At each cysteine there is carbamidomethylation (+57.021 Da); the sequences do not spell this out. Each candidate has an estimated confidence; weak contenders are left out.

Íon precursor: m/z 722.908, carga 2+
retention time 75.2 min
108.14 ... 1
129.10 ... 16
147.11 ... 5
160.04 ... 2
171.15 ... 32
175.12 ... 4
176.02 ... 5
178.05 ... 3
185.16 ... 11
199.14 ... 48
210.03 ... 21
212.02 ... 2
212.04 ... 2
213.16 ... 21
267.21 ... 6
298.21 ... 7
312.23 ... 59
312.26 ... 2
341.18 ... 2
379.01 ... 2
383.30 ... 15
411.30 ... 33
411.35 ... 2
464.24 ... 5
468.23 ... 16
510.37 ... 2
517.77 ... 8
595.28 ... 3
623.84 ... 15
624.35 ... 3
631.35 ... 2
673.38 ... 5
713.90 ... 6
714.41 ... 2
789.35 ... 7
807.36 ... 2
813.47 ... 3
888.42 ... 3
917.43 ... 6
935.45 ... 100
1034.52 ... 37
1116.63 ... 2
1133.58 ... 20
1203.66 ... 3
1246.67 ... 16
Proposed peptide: VVLVVPDKMSTEK - 99%
Theoretical neutral mass: 1443.8007 Da
Explained intensity: 85%
Bond coverage: 8 of 12
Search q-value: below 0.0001
Protein's organism: Pseudomonas aeruginosa
Precursor neutral mass: 1443.801 Da
Order taken from the database: P6-K8, S10-E12
Identified fragments: y1-H2O = 129.10 | y1 = 147.11 | a2 = 171.15 | int VL-CO = 185.16 | b2 = 199.14 | int VL = 213.16 | b3 = 312.23 | int PDK = 341.18 | a4 = 383.30 | b4 = 411.30 | y4 = 464.24 | y8^2+ = 468.23 | b5 = 510.37 | y9^2+ = 517.77 | y5 = 595.28 | y11^2+ = 623.84 | y12^2+ = 673.38 | precursor-H2O^2+ = 713.90 | y8-H2O = 917.43 | y8 = 935.45 | y9 = 1034.52 | y10 = 1133.58 | y11 = 1246.67

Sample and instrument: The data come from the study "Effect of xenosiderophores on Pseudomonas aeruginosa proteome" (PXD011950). Source organism: Pseudomonas aeruginosa PAO1. Sample details: strain: PAO1; material: cell lysate; medium: iron-starvation medium. Peptides were produced with trypsin as the protease. Instrument of acquisition: Q Exactive.